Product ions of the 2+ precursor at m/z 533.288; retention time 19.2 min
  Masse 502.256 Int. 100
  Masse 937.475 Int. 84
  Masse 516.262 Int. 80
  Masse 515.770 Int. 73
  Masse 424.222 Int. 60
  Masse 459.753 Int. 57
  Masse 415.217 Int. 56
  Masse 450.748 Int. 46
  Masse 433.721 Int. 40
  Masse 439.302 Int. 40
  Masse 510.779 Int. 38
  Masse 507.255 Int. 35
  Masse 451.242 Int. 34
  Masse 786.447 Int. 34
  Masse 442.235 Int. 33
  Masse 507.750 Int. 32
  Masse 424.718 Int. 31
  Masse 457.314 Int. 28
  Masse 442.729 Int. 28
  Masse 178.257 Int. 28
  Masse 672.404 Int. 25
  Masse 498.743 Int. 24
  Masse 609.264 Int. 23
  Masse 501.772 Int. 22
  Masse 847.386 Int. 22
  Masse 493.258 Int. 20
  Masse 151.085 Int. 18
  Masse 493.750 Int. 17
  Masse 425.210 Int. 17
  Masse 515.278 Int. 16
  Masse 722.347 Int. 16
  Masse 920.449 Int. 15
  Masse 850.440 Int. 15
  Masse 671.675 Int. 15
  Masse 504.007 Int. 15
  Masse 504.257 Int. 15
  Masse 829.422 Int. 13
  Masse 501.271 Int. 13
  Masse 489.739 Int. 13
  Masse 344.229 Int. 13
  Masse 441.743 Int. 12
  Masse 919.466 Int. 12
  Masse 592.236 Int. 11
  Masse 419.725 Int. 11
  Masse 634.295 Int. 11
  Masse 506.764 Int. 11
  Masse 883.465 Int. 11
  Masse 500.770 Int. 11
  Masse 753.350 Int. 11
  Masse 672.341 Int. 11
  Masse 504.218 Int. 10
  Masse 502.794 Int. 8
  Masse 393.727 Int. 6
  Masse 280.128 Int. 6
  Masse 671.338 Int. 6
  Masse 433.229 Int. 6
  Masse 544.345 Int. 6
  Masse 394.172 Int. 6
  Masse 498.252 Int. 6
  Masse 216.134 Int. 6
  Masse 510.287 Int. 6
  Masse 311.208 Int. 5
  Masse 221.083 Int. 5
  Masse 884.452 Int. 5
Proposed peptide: KSKLSQNNF
Confidence in the match: 99%
Mods: none
Protein: Non-selective voltage-gated ion channel VDAC3 (VDAC3, Q9Y277)
Protein positions: 161-169
Organism: Homo sapiens
Explained peaks: 216.13 [b2], 280.13 [y2], 344.23 [b3], 393.73 [b7++], 394.17 [y3], 439.30 [b4-H2O], 441.74 [b8-H2O++], 442.24 [b8-NH3++], 450.75 [b8++], 457.31 [b4], 504.22 [y4-H2O], 544.35 [b5], 592.24 [y5-NH3], 609.26 [y5], 672.40 [b6], 722.35 [y6], 786.45 [b7], 850.44 [y7], 883.47 [b8-NH3], 919.47 [y8-H2O], 920.45 [y8-NH3], 937.48 [y8]

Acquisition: This one is from Homo sapiens. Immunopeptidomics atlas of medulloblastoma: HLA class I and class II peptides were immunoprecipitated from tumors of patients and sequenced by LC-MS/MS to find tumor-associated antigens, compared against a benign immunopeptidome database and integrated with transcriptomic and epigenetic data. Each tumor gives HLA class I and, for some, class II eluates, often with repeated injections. Sample details: material: brain tumor tissue; clinical group: medulloblastoma; extract: HLA class I immunoprecipitation (W6/32). Protease: none. Acquired on Orbitrap Fusion Lumos with CID.